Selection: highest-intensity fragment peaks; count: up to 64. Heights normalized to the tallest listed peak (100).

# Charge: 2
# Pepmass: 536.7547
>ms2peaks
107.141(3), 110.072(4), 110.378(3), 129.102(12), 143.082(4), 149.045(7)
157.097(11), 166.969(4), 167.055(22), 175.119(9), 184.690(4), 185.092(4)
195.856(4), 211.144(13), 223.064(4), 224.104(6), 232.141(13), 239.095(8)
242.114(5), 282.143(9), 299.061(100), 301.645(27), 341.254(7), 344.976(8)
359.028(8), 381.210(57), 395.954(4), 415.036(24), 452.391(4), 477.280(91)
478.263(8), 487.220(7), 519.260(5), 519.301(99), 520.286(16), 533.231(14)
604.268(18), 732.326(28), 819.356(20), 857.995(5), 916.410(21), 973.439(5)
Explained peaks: y1 +R = 175.12 | y2 +G = 232.14 | y5 +GED = 533.23 | y6 +A = 604.27 | y8 +GA = 732.33 | y9 +S = 819.36 | y10 +P = 916.41 | y11 +G = 973.44 | y11++ = 487.22 | b2 +VG = 157.10 | a2 = 129.10 | GPS-H2O internal = 224.10 | GPS internal = 242.11
Peptide: VGPSGAAGEDGR
Chance of being right: 99%
Calculated monoisotopic mass: 1071.4945 Da | Error: +0.3 ppm | Matched intensity: 23% | Bond coverage: 8 of 11 | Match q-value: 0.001 | Measured neutral mass: 1071.495 Da

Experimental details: The sample originates from Xenopus laevis. Sample conditions: material: calvaria bone (frontoparietal); time: stage NF60 (metamorphic tadpole). For digestion, trypsin was used. The mass spectrometer was Q Exactive HF-X. Fragments with a clear isotope pattern were recalculated as singly charged ions.